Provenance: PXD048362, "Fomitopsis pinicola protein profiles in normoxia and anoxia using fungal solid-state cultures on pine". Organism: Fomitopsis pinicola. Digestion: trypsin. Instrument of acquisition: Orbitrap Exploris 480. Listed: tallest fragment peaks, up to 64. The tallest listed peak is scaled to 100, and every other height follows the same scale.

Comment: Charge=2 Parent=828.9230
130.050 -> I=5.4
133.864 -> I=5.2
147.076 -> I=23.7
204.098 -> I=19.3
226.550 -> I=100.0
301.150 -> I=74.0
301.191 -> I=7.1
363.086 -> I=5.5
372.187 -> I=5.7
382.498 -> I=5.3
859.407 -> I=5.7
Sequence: LAATAAGQAAM(ox)LQAAPGQ 60% or another sequence or form 40%
Ions assigned:
* 147.076 = y1
* 204.098 = y2
* 301.150 = y3
* 372.187 = y4
* 130.050 = y1-NH3